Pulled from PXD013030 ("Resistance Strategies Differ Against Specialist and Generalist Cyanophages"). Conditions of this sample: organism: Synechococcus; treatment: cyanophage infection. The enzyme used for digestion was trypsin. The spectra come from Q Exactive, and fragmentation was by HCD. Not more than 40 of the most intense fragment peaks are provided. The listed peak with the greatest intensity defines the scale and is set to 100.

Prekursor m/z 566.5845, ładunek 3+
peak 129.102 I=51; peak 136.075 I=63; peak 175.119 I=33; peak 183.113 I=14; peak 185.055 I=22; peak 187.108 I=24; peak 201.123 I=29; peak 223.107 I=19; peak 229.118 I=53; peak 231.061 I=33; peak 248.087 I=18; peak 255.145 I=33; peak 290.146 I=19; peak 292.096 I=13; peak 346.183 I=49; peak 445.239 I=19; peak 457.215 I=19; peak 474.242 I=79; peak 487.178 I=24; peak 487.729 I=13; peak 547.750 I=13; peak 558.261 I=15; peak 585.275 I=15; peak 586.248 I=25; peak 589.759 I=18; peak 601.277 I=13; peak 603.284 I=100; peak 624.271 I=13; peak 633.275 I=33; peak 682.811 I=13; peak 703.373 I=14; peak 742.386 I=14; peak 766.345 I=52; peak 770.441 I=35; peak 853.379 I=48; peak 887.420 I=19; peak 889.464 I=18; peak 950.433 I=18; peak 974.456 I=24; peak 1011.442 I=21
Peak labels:
y1	175.12
y3	346.18
y4	474.24
y5	603.28
y6	766.35
y7	853.38
y9	1011.44
b2	231.06
b5	487.18
b6	586.25
y4-NH3	457.22
y5-H2O	585.28
y10-H2O^2+	547.75
int(VT-H2O)	183.11
int(VT)	201.12
Y immonium	136.08
What it could be:
- DDQGAVTGTSYEQGNR	firm
Modified residues: none
Explained intensity: 54%
Order not shown by the fragments: Q3-A5, G8-T9, G14-N15